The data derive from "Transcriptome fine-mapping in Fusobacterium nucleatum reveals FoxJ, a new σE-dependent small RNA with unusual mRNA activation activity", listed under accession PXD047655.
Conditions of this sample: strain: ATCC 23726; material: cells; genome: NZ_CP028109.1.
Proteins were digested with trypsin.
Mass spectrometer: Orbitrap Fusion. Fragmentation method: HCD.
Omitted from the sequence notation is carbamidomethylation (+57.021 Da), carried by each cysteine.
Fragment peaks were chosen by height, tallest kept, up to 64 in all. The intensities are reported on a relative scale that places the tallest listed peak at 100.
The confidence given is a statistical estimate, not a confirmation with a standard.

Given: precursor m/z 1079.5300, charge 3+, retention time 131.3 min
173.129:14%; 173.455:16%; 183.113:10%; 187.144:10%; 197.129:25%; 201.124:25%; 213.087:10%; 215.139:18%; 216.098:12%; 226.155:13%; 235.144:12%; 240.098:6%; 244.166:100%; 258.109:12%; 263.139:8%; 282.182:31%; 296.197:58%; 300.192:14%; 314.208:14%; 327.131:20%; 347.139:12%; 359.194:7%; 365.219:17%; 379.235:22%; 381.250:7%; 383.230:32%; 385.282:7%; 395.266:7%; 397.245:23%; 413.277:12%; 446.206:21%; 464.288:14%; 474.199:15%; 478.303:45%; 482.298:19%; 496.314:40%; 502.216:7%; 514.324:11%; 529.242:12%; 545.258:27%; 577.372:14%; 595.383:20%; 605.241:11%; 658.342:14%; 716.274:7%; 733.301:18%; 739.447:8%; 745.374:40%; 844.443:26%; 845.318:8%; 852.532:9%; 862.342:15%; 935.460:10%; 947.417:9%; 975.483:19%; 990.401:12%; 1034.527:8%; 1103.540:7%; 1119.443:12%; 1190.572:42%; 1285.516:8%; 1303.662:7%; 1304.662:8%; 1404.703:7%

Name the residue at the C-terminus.
That is lysine (K).

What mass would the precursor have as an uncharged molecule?
Result 3235.568 Da; calc: (m/z − 1.00728) × 3.

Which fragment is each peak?
- 244.166: y2
- 359.194: y3
- 545.258: y5
- 658.342: y6
- 745.374: y7
- 844.443: y8
- 975.483: y9
- 1103.540: y10
- 1190.572: y11
- 1303.662: y12
- 1404.703: y13
- 215.139: b2
- 314.208: b3
- 413.277: b4
- 514.324: b5
- 226.155: y2-H2O
- 197.129: b2-H2O
- 296.197: b3-H2O
- 395.266: b4-H2O
- 496.314: b5-H2O
- 595.383: b6-H2O
- 187.144: a2
- 385.282: a4
- 173.129: int. TV-CO
- 183.113: int. TV-H2O
- 201.124: int. TV
- 213.087: int. PD
- 216.098: int. SQ
- 240.098: int. QE-H2O
- 258.109: int. QE
- 282.182: int. TVV-H2O
- 300.192: int. TVV
- 327.131: int. PDN
- 347.139: int. SQM
- 397.245: int. VTVP
- 446.206: int. SQMV
- 474.199: int. PDNF
- 605.241: int. PDNFM
- 733.301: int. PDNFMQ
- 1304.662: y12 isotope

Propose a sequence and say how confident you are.
ITVVTVPDNFMQEQETTISQMVSLADDPK (prob. 0.99)

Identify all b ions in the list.
b2, b3, b4 and b5.